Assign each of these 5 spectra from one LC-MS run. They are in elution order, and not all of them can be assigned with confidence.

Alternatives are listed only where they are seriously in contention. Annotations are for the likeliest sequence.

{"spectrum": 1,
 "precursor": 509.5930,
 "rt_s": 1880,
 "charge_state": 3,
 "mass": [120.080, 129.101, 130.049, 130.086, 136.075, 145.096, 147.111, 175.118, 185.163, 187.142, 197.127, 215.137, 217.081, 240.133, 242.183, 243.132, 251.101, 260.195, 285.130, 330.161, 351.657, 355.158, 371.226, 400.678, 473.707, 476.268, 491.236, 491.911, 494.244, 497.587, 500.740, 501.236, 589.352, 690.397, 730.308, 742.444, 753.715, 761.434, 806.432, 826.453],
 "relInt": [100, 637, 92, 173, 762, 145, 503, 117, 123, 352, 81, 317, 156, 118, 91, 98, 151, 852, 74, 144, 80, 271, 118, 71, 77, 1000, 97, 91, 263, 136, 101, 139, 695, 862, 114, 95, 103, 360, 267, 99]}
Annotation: 147.111 is y1 +K, 260.195 is y2 +I, 476.268 is y4 +SE, 589.352 is y5 +L, 690.397 is y6 +T, 761.434 is y7 +A, 129.101 is y1-H2O, 130.086 is y1-NH3, 242.183 is y2-H2O, 371.226 is y3-H2O, 240.133 is b2-NH3, 120.080 is b2-H2O++, 355.158 is b3-NH3, 187.142 is internal TL-CO, 197.127 is internal TL-H2O, 215.137 is internal TL, 217.081 is internal SE, 243.132 is internal EI, 330.161 is internal LSE, 136.075 is imm Y
Sequences that fit:
1. QKDYETATLSEIK at M+1 [90%]
Elemental formula: C66H108N16O25 | Intensity explained: 76%

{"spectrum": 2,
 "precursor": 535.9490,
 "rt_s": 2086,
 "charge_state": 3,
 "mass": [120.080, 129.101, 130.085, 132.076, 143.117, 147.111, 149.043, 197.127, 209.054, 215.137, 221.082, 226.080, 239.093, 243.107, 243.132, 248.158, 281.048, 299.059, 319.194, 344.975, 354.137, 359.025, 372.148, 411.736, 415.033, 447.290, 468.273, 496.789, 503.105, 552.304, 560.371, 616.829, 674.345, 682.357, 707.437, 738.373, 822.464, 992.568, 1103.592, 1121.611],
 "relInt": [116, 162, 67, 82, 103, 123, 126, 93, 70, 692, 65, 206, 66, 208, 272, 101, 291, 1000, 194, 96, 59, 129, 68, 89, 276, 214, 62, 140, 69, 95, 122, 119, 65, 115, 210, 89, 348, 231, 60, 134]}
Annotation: 147.111 is y1 +K, 248.158 is y2 +T, 319.194 is y3 +A, 447.290 is y4 +K, 560.371 is y5 +I, 707.437 is y6 +F, 822.464 is y7 +D, 411.736 is y7++, 468.273 is y8++ +I, 992.568 is y9 +G, 496.789 is y9++, 1121.611 is y10 +E, 682.357 is y12++ +NQ, 243.132 is b2 +LE, 129.101 is y1-H2O, 130.085 is y1-NH3, 1103.592 is y10-H2O, 552.304 is y10-H2O++, 616.829 is y11-NH3++, 215.137 is a2, 243.107 is internal NQ, 354.137 is internal ENQ-H2O, 372.148 is internal ENQ, 120.080 is imm F
Sequences that fit:
1. LENQEGIDFIKATK [99%]
Elemental formula: C71H116N18O24 | Precursor mass error: -9.8 ppm | Intensity explained: 59%

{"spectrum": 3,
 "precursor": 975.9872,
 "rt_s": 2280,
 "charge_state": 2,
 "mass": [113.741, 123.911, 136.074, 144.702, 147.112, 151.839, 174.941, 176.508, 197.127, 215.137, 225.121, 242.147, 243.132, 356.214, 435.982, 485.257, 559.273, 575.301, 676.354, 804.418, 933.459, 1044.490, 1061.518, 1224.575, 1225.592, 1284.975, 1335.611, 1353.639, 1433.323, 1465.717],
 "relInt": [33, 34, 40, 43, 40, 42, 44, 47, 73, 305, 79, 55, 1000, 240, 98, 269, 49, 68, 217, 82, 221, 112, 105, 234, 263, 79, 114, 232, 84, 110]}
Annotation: 147.112 is y1 +K, 676.354 is y6, 804.418 is y7 +Q, 933.459 is y8 +E, 1061.518 is y9 +Q, 1224.575 is y10 +Y, 1465.717 is y12 +IQ, 243.132 is b2 +LE, 356.214 is b3 +L, 485.257 is b4 +E, 1044.490 is y9-NH3, 1335.611 is y11-NH3, 225.121 is b2-H2O, 215.137 is a2, 242.147 is internal IQ, 136.074 is imm Y
Sequences that fit:
1. LELEIQYQEQTNNSLK at M+1 [90%]
Elemental formula: C84H136N22O31 | Intensity explained: 73%

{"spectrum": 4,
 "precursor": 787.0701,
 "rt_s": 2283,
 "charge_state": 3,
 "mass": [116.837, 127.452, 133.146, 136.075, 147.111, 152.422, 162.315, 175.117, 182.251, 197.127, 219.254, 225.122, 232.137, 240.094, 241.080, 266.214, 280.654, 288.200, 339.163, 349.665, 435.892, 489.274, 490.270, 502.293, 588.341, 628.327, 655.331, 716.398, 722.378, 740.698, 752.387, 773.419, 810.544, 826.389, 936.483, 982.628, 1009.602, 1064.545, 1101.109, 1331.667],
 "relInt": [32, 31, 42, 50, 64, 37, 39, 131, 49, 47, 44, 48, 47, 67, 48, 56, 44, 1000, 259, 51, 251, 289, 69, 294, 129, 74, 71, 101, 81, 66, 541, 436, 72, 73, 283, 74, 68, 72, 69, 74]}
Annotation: 175.117 is y1 +R, 232.137 is y2 +G, 489.274 is y5 +GTV, 588.341 is y6 +V, 716.398 is y8 +GA, 773.419 is y9 +G, 936.483 is y10 +Y, 1064.545 is y11 +Q, 655.331 is b6, 339.163 is b3-NH3, 136.075 is imm Y
Sequences that fit:
1. QVQLDAQAAQQLQYGGAVGTVGR at M+1 [90%]
Elemental formula: C100H164N32O34 | Intensity explained: 35%

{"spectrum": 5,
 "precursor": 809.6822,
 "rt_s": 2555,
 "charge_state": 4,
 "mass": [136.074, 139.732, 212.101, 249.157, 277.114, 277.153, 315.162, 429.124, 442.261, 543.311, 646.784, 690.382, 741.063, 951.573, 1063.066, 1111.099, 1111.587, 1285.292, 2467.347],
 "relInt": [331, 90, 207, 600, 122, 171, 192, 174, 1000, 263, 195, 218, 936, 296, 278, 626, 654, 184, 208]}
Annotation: 442.261 is y4, 543.311 is y5 +T, 951.573 is y9, 1063.066 is y19++, 1111.587 is y20++ +P, 277.153 is b2 +YI, 690.382 is b6, 249.157 is a2, 212.101 is internal PN, 315.162 is internal VSQ, 136.074 is imm Y
Sequences that fit:
1. YIVSQVLPNPPQAVNN(+0.98)YKEEPVIVTPPTK [30%]
2. YIVSQVLPNPPQAVN(+0.98)NYKEEPVIVTPPTK [25%]
3. YIVSQVLPNPPQ(+0.98)AVNNYKEEPVIVTPPTK [20%]
4. YIVSQVLPNPPQAVNNYKEEPVIVTPPTK at M+1 [10%]

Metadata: Sample species: Homo sapiens. The peptides result from digestion with trypsin. Frag. method: HCD.